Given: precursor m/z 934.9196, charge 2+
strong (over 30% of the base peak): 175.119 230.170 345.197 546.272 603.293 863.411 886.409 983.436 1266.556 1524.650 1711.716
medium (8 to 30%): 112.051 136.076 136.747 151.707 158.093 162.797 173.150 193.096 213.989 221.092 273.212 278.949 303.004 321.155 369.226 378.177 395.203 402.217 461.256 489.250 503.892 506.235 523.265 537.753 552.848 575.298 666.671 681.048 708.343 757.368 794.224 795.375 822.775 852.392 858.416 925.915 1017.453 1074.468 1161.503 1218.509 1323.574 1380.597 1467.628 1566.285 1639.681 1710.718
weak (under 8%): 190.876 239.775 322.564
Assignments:
mz,ion
175.12,y1
395.20,y3
523.27,y5
708.34,y7
795.38,y8
852.39,y9
983.44,y10
1266.56,y13
1323.57,y14
1380.60,y15
1467.63,y16
1524.65,y17
345.20,b1
402.22,b2
489.25,b3
546.27,b4
603.29,b5
757.37,b7
886.41,b8
1017.45,b9
1074.47,b10
1161.50,b11
158.09,y1-NH3
321.16,y2-NH3
378.18,y3-NH3
506.24,y5-NH3
461.26,a3
575.30,a5
858.42,a8
925.92,precursor-H2O^2
193.10,int. GY-CO
221.09,int. GY
136.08,Y immonium
230.17,whole tag
First choice: [+229.1629]-DGSGGPGEMGSGQGAGYR
Est. probability: 99%
Mods: a TMT 6/10/11-plex tag on the N-terminus; Chemical formula: C72[13C]4H118N23[15N]O29S; Precursor error: -4.0 ppm; Explained intensity: 65%; Cleavages seen: 13 of 17; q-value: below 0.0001; Order not fixed by the main ion series: P6-G7, G12-Q13, G14-A15, G16-Y17

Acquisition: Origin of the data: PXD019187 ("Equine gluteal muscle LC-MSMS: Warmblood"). This sample is of Equus caballus origin. The study asks which molecular changes drive myofibrillar myopathy (MFM) in Warmblood horses. Gluteus medius biopsies from 5 MFM and 4 control Warmblood horses were profiled by TMT10 quantitative proteomics alongside a separate mRNA-seq dataset. Conditions of this sample: strain: Warmblood; material: gluteus medius muscle; mixed groups: myofibrillar myopathy and control horses in one TMT10 set; extract: RIPA buffer protein extract, tryptic peptides. Protease used: trypsin. Instrument = Q Exactive HF.